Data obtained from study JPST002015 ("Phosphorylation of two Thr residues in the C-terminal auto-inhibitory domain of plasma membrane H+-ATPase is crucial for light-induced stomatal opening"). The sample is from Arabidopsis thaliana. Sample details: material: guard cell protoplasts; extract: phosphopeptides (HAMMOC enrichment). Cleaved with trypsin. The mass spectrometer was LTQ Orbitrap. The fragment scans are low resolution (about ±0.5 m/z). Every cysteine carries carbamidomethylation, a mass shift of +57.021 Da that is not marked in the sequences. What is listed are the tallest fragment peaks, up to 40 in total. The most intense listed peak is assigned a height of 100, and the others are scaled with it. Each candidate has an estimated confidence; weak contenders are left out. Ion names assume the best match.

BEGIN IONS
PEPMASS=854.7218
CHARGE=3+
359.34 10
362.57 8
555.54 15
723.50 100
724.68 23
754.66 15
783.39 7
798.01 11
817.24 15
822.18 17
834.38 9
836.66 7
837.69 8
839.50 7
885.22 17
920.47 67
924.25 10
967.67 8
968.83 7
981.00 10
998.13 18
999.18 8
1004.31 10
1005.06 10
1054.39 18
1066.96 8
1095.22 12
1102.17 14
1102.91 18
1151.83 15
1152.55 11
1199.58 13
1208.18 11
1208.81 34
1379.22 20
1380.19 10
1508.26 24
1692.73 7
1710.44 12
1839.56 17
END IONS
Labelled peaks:
y(3): 359.34
y(7): 723.50
y(7)(2+): 362.57
y(9): 967.67
y(10): 1054.39
y(15)(2+): 839.50
y(17)(2+): 924.25
b(9): 885.22
b(10): 998.13
b(13): 1379.22
b(14): 1508.26
b(14)(2+): 754.66
b(15)(2+): 798.01
b(16): 1710.44
b(17): 1839.56
b(17)(2+): 920.47
b(21)(2+): 1102.17
b(22)(2+): 1151.83
b(23)(2+): 1208.81
y(8)-18: 834.38
b(23)-18(2+): 1199.58
b(19)(2+) or b(20)-98(2+): 1004.31
precursor-98(3+): 822.18
y(7) M+1: 724.68
b(10) M+1: 999.18
b(13) M+1: 1380.19
Peptide: (+42.01)-ANGADEDAVLS(+79.97)DVESDEPAPVVLK (0.90)
Chemical formula: C105H169N26O46P
Calculated monoisotopic mass: 2561.1422 Da
Measured neutral mass: 2561.144 Da